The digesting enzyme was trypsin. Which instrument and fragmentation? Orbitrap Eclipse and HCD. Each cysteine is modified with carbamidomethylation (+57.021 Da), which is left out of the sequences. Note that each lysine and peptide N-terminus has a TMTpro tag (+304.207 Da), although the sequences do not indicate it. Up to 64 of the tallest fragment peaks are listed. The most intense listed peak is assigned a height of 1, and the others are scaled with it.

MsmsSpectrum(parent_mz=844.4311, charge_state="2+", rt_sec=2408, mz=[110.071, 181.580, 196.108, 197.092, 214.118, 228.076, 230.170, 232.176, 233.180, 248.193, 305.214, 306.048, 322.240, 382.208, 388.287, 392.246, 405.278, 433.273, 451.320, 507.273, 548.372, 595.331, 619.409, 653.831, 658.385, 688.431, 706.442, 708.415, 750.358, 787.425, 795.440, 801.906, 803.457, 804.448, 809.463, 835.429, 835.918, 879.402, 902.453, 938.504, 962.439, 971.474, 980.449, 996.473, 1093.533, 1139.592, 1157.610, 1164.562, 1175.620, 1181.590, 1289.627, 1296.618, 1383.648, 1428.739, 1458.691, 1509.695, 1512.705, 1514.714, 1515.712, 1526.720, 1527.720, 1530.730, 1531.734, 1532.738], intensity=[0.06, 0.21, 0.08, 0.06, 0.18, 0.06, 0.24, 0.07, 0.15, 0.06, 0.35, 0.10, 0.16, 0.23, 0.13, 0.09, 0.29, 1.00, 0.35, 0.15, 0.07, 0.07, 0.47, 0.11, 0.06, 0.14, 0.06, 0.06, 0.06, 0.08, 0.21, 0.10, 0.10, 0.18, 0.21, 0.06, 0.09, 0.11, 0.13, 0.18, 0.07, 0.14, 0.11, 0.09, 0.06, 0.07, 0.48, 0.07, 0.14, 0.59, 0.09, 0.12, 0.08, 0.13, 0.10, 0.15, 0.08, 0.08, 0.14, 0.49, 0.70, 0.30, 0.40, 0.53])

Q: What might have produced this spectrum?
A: QPGAEDS[+79.9663]PAK
Match probability: 99%

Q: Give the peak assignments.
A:
cleaved tag: 305.21
a1: 405.28
b1: 433.27
y1: 451.32
y3: 619.41
b4: 658.39
y4-H3PO4: 688.43
b5: 787.43
p-H3PO4++: 795.44
y5-H3PO4: 803.46
p-H2O++: 835.43
p-NH3++: 835.92
b6: 902.45
b7-H3PO4: 971.47
y9-H3PO4: 1157.61

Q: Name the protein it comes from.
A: Sphingosine-1-phosphate phosphatase 1 (Sgpp1, Q9JI99), residues 59 to 68.

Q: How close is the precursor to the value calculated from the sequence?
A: Compared with the calculated m/z (844.4310), the error amounts to +0.1 ppm.